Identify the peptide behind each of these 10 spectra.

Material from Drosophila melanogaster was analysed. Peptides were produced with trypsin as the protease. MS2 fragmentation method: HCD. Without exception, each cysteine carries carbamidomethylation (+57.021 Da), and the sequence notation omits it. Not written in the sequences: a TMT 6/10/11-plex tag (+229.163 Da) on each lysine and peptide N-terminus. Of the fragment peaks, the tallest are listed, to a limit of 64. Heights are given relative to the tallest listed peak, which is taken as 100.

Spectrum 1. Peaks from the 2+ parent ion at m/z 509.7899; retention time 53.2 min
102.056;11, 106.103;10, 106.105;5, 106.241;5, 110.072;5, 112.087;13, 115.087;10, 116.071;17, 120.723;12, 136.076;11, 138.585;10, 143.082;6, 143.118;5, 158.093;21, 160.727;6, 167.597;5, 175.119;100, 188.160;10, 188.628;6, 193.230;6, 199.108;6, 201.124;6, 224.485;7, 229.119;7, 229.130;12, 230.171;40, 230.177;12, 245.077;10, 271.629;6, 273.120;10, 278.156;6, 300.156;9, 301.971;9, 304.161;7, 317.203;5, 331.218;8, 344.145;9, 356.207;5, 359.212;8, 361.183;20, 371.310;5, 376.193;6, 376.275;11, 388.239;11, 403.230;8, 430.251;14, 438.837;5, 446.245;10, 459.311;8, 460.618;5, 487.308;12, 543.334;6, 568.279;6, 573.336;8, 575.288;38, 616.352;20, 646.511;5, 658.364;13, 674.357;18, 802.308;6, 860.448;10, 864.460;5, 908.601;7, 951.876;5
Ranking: {"SAVEVER": 0.95}
Backbone bonds with an ion: 6 of 6
Precursor neutral mass: 1017.565 Da
Assigned peaks:
175.119 → y1
304.161 → y2
403.230 → y3
317.203 → b1
388.239 → b2
487.308 → b3
616.352 → b4
158.093 → y1-NH3
459.311 → a3
300.156 → internal AVE
102.056 → imm(E)
112.087 → imm(R-NH3)
230.171 → intact tag

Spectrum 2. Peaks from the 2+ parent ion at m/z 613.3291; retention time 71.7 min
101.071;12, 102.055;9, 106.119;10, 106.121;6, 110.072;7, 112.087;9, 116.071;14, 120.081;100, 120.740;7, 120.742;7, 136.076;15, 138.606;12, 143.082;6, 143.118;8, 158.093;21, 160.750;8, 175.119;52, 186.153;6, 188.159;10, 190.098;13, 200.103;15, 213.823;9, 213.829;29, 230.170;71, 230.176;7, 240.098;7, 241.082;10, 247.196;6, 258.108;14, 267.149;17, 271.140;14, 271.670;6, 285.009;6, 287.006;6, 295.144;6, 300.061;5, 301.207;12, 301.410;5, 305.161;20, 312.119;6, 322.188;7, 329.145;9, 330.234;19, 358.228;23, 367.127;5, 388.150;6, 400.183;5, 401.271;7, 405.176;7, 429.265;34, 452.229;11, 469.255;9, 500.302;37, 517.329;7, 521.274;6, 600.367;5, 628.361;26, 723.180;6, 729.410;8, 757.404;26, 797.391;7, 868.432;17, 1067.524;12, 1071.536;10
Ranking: {"QAAQEFFR": 0.99}
Backbone bonds with an ion: 7 of 7
Precursor neutral mass: 1224.644 Da
Assigned peaks:
175.119 → y1
322.188 → y2
469.255 → y3
797.391 → y6
868.432 → y7
358.228 → b1
429.265 → b2
500.302 → b3
628.361 → b4
757.404 → b5
158.093 → y1-NH3
305.161 → y2-NH3
452.229 → y3-NH3
330.234 → a1
401.271 → a2
600.367 → a4
729.410 → a5
143.082 → internal AA
200.103 → internal AQ
240.098 → internal QE-H2O
258.108 → internal QE
267.149 → internal FF-CO
271.140 → internal AAQ
295.144 → internal FF
329.145 → internal AQE
400.183 → internal AAQE
405.176 → internal QEF
101.071 → imm(Q)
102.055 → imm(E)
112.087 → imm(R-NH3)
120.081 → imm(F)
230.170 → intact tag

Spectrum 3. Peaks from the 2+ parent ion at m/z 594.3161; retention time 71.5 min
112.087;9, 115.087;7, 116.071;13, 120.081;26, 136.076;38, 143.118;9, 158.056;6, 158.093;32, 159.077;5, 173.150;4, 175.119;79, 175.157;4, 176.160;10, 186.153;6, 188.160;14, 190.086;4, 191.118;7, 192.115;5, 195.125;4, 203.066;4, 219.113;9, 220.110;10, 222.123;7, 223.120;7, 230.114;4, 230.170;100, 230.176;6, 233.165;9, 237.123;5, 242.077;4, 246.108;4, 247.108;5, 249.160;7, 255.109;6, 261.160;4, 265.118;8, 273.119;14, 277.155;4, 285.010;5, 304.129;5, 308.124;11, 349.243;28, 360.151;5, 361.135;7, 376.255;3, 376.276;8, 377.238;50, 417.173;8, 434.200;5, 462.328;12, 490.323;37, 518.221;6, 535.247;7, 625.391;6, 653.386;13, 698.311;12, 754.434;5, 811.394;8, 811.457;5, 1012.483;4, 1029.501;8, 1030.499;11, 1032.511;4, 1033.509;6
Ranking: {"FIYTGSDR": 0.99}
Backbone bonds with an ion: 6 of 7
Precursor neutral mass: 1186.618 Da
Assigned peaks:
175.119 → y1
434.200 → y4
535.247 → y5
698.311 → y6
811.394 → y7
377.238 → b1
490.323 → b2
653.386 → b3
754.434 → b4
811.457 → b5
158.093 → y1-NH3
273.119 → y2-NH3
360.151 → y3-NH3
417.173 → y4-NH3
518.221 → y5-NH3
349.243 → a1
462.328 → a2
625.391 → a3
159.077 → internal TG
203.066 → internal SD
237.123 → internal YT-CO
246.108 → internal TGS
247.108 → internal YT-H2O
249.160 → internal IY-CO
265.118 → internal YT
277.155 → internal IY
361.135 → internal TGSD
112.087 → imm(R-NH3)
120.081 → imm(F)
136.076 → imm(Y)
230.170 → intact tag

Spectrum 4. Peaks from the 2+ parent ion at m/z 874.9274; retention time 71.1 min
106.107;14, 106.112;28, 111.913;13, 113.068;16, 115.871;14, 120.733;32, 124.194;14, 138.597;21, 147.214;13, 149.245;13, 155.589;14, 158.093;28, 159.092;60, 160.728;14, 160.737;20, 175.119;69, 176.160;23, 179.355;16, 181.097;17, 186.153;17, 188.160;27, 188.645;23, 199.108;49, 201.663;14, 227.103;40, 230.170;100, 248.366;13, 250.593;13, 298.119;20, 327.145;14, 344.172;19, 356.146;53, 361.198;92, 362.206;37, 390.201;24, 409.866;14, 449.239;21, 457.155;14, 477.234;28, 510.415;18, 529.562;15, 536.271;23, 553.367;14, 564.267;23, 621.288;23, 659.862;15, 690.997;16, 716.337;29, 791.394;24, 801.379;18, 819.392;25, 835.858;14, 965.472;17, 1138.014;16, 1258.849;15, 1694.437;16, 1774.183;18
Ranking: {"CSSGPTLTPEEWR": 0.99}
Backbone bonds with an ion: 8 of 12
Precursor neutral mass: 1747.840 Da
Assigned peaks:
175.119 → y1
361.198 → y2
716.337 → y5
390.201 → b1
477.234 → b2
564.267 → b3
621.288 → b4
819.392 → b6
158.093 → y1-NH3
344.172 → y2-NH3
801.379 → b6-H2O
362.206 → a1
449.239 → a2
536.271 → a3
791.394 → a6
356.146 → internal PEE
159.092 → imm(W)
230.170 → intact tag

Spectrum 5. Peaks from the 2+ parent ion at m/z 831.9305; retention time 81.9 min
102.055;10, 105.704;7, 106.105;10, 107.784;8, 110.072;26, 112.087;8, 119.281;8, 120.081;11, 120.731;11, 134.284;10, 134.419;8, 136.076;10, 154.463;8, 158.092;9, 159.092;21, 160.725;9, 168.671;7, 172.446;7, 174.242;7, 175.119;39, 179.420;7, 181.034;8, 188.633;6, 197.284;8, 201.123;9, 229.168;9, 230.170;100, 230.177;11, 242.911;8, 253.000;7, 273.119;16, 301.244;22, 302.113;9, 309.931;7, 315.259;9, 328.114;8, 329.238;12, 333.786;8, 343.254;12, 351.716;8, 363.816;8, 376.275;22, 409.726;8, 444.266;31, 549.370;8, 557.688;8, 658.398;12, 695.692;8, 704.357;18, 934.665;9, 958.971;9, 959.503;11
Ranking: {"VDLTWDETALDR": 0.90}
Backbone bonds with an ion: 5 of 11
Precursor neutral mass: 1661.846 Da
Assigned peaks:
175.119 → y1
704.357 → y6
329.238 → b1
444.266 → b2
658.398 → b4
959.503 → b6
158.092 → y1-NH3
273.119 → y2-NH3
301.244 → a1
102.055 → imm(E)
112.087 → imm(R-NH3)
159.092 → imm(W)
230.170 → intact tag

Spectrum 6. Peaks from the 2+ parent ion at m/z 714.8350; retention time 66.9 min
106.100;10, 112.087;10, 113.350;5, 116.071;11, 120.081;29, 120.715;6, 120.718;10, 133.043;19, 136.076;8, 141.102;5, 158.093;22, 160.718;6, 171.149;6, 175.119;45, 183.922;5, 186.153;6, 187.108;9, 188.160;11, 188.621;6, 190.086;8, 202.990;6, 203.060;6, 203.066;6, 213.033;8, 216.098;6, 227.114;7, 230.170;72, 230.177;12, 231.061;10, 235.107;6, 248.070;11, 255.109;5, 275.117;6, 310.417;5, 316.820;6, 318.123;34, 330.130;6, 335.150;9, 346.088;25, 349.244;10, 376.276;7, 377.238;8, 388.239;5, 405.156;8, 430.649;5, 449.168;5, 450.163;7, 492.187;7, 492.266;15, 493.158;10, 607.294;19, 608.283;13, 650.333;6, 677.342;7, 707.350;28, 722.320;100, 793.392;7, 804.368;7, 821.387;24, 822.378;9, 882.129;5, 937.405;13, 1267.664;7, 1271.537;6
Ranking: {"FDDDVVSSCR": 0.99}
Backbone bonds with an ion: 7 of 9
Precursor neutral mass: 1427.655 Da
Assigned peaks:
175.119 → y1
335.150 → y2
608.283 → y5
707.350 → y6
822.378 → y7
937.405 → y8
377.238 → b1
492.266 → b2
607.294 → b3
722.320 → b4
821.387 → b5
158.093 → y1-NH3
318.123 → y2-NH3
405.156 → y3-NH3
492.187 → y4-NH3
804.368 → y7-H2O
349.244 → a1
793.392 → a5
187.108 → internal VS
203.066 → internal DD-CO
231.061 → internal DD
248.070 → internal SC
330.130 → internal DDV
346.088 → internal DDD
112.087 → imm(R-NH3)
120.081 → imm(F)
133.043 → imm(C(cam))
230.170 → intact tag

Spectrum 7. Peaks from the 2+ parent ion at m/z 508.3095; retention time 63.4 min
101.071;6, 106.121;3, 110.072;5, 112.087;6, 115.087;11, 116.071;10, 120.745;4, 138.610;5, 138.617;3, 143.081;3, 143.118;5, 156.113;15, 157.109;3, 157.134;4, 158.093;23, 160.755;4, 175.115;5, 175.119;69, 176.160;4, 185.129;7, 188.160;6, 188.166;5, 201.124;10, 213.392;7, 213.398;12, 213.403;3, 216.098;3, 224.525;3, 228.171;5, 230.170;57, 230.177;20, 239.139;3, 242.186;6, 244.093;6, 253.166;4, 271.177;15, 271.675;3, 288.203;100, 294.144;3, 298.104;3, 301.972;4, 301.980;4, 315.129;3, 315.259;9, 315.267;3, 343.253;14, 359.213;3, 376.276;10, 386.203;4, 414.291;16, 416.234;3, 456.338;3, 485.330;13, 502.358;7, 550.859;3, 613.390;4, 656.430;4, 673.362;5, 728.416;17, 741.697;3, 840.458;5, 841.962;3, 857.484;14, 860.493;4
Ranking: {"LAAQDLR": 0.98}
Backbone bonds with an ion: 6 of 6
Precursor neutral mass: 1014.604 Da
Assigned peaks:
175.119 → y1
288.203 → y2
673.362 → y6
343.253 → b1
414.291 → b2
485.330 → b3
613.390 → b4
728.416 → b5
157.109 → y1-H2O
158.093 → y1-NH3
271.177 → y2-NH3
386.203 → y3-NH3
315.259 → a1
115.087 → internal AA-CO
143.081 → internal AA
216.098 → internal QD-CO
244.093 → internal QD
315.129 → internal AQD
101.071 → imm(Q)
112.087 → imm(R-NH3)
230.170 → intact tag

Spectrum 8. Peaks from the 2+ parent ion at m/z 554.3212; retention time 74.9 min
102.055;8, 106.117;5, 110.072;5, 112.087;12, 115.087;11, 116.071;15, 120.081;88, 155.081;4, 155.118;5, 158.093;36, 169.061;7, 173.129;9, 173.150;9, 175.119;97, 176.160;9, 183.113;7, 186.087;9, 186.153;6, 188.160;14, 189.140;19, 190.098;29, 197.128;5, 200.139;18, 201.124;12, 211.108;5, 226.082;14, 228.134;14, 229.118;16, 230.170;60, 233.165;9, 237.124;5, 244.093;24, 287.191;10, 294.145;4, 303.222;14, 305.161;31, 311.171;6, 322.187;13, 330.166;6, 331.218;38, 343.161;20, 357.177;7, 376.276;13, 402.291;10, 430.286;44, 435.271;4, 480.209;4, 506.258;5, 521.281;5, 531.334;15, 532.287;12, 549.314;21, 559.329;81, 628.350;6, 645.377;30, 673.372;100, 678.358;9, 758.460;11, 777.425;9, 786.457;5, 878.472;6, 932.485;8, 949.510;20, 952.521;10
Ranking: {"TVENIFR": 0.99}
Backbone bonds with an ion: 6 of 6
Precursor neutral mass: 1106.628 Da
Assigned peaks:
175.119 → y1
322.187 → y2
435.271 → y3
549.314 → y4
678.358 → y5
777.425 → y6
331.218 → b1
430.286 → b2
559.329 → b3
673.372 → b4
786.457 → b5
158.093 → y1-NH3
305.161 → y2-NH3
532.287 → y4-NH3
303.222 → a1
402.291 → a2
531.334 → a3
645.377 → a4
758.460 → a5
200.139 → internal NI-CO
201.124 → internal VE-CO
211.108 → internal VE-H2O
226.082 → internal EN-H2O
228.134 → internal NI
229.118 → internal VE
244.093 → internal EN
343.161 → internal VEN
357.177 → internal ENI
102.055 → imm(E)
112.087 → imm(R-NH3)
120.081 → imm(F)
230.170 → intact tag

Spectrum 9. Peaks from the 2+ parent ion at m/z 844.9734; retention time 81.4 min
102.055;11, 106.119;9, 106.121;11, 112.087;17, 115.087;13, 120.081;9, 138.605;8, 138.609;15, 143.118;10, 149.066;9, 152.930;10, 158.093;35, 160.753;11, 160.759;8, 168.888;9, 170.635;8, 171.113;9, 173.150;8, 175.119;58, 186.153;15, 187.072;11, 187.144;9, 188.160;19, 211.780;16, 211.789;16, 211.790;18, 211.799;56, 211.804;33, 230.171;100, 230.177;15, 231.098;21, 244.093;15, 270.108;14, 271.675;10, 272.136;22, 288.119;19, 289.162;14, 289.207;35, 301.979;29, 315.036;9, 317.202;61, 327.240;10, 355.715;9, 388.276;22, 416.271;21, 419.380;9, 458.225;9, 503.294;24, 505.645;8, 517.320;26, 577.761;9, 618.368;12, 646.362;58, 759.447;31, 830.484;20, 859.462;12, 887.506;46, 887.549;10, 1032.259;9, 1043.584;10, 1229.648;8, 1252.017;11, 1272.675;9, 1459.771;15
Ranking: {"SVTELAGIGETLGGR": 0.99}
Backbone bonds with an ion: 10 of 14
Precursor neutral mass: 1687.932 Da
Assigned peaks:
175.119 → y1
289.162 → y3
503.294 → y5
859.462 → y9
1043.584 → y11
317.202 → b1
416.271 → b2
517.320 → b3
646.362 → b4
759.447 → b5
830.484 → b6
887.506 → b7
158.093 → y1-NH3
272.136 → y3-NH3
289.207 → a1
388.276 → a2
618.368 → a4
143.118 → internal GI-CO
171.113 → internal GI
187.072 → internal GE
231.098 → internal TE
270.108 → internal GET-H2O
288.119 → internal GET
102.055 → imm(E)
112.087 → imm(R-NH3)
230.171 → intact tag

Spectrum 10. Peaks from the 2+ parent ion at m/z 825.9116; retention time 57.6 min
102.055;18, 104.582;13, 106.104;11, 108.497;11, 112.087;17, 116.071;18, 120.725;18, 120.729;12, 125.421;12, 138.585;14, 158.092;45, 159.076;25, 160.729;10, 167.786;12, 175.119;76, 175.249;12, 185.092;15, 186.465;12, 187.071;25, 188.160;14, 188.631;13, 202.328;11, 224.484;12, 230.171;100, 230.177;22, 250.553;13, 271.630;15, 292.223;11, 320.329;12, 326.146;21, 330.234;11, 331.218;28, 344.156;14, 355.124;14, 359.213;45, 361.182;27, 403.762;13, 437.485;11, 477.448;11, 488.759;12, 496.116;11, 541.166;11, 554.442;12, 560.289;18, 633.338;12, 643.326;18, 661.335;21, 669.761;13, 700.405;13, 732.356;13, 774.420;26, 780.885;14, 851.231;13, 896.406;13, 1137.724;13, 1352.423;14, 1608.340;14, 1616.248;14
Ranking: {"ENSTLASATGEGER": 0.90}
Backbone bonds with an ion: 6 of 13
Precursor neutral mass: 1649.809 Da
Assigned peaks:
175.119 → y1
361.182 → y3
359.213 → b1
560.289 → b3
661.335 → b4
774.420 → b5
158.092 → y1-NH3
344.156 → y3-NH3
643.326 → b4-H2O
331.218 → a1
633.338 → a4
102.055 → imm(E)
112.087 → imm(R-NH3)
230.171 → intact tag